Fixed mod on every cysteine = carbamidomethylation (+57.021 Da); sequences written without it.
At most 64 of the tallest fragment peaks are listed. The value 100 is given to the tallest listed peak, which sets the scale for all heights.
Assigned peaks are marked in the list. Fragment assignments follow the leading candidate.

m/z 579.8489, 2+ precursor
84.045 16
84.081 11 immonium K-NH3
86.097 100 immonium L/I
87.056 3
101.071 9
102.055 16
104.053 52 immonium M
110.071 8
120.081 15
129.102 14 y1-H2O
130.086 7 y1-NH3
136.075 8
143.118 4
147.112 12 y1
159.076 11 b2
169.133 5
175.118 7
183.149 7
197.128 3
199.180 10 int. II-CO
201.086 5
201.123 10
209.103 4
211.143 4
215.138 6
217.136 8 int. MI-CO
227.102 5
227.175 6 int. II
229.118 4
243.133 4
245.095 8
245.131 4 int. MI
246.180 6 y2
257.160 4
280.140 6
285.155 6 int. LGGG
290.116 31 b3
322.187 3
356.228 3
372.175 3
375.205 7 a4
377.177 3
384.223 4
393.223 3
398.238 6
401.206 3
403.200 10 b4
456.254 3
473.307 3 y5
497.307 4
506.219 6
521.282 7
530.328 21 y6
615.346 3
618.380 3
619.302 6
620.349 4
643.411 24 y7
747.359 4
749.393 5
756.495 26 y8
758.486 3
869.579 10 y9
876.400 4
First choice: TGMIILGGGLVK
ID confidence: high, 99%
Share of listed intensity explained: 61% | From protein: deoxyhypusine synthase (DHPS, A0A671WRX9) | Protein's organism: Sparus aurata | Observed mass: 1157.683 Da

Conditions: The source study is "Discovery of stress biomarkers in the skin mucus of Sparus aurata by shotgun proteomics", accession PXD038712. Material from Sparus aurata was analysed. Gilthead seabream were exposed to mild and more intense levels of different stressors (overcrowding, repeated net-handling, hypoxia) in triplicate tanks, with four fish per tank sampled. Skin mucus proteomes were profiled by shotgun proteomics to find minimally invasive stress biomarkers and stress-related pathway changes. Recorded for this sample: material: skin mucus; treatment: hypoxia. The protease here was trypsin. For these measurements the instrument was Q Exactive.